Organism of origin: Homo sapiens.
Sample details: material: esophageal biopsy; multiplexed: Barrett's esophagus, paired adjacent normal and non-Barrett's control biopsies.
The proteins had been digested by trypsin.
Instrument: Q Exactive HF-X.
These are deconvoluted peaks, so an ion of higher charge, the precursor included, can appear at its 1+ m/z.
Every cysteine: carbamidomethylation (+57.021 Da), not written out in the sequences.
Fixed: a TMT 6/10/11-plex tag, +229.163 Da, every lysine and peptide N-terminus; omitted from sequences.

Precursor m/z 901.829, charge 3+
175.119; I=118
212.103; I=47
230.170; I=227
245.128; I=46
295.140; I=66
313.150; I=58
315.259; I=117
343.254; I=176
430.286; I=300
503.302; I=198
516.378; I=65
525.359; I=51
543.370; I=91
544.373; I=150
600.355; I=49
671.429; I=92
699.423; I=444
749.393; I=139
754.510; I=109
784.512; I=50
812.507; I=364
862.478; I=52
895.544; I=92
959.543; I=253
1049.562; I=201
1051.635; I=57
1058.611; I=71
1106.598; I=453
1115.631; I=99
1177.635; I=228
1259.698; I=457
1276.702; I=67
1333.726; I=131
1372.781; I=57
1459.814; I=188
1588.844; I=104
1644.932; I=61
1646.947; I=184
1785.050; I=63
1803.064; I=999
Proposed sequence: ATTPVIM(ox)VGPGTGVAPFIGFIQER (very strong, 99%)
Modifications: oxidation on M7
Elemental formula: C121[13C]4H200N29[15N]O34S
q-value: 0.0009
Protein: NADPH--cytochrome P450 reductase (POR, P16435)
Residues: 524-547
Organism: Homo sapiens
Neutral mass: 2702.465 Da
Peak assignments: y1+ (175.12), y6+ (749.39), y7+ (862.48), y9+ (1106.60), y10+ (1177.64), y11+ (1276.70), y12+ (1333.73), y15+ (1588.84), b3+ (503.30), b4+ (600.36), b5+ (699.42), b6+ (812.51), b7+ (959.54), b8+ (1058.61), b9+ (1115.63), b7-CH4SO+ (895.54), b9-CH4SO+ (1051.64), a5+ (671.43), a6+ (784.51), GPG internal (212.10), PF internal (245.13), GPGT internal (313.15), intact tag (230.17)